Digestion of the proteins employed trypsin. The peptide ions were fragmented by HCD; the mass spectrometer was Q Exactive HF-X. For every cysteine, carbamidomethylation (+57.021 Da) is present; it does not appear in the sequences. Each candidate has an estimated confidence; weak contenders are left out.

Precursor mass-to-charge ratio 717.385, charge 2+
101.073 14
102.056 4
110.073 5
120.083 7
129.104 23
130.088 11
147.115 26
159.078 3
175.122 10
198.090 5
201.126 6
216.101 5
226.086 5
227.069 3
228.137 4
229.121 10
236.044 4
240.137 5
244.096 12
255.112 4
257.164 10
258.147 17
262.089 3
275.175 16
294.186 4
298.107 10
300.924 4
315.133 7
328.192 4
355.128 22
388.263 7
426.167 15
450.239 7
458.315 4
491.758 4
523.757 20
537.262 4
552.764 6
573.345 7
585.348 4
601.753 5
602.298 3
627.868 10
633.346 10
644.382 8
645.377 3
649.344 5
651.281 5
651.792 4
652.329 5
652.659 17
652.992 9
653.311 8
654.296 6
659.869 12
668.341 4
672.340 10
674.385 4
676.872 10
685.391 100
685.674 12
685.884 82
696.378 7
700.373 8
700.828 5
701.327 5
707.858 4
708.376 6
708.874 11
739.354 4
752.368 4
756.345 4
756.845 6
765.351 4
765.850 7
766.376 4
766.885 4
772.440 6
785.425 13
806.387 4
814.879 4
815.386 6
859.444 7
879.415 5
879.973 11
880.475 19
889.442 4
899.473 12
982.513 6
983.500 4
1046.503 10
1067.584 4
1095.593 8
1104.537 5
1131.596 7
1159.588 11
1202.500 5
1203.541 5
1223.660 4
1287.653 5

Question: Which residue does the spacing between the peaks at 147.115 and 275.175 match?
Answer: A difference of 128.060 is observed; it matches glutamine (Q), residue mass 128.059.

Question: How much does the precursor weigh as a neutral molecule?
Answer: Evaluating 2 × (m/z − 1.00728) gives 1432.755 Da.

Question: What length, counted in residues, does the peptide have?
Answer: Length: 12 residues.

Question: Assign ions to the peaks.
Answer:
  101.073 imm Q
  102.056 imm E
  129.104 y1-H2O
  130.088 y1-NH3
  147.115 y1
  255.112 b2-NH3
  257.164 y2-H2O
  258.147 y2-NH3
  275.175 y2
  388.263 y3
  450.239 b8²⁺
  523.757 b9²⁺
  627.868 y11-CH4SO²⁺
  649.344 y5
  659.869 y11²⁺
  672.340 b6
  708.376 parent-H2O²⁺
  708.874 parent-NH3²⁺
  785.425 b7
  899.473 b8
  982.513 b9-CH4SO
  1046.503 b9
  1095.593 b10-CH4SO
  1131.596 a10
  1159.588 b10
  1223.660 b11-CH4SO
  1287.653 b11

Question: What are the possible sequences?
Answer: DRETGLLNM(ox)IQK [99%]

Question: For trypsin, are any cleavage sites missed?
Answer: The number of missed sites is 1: after R2.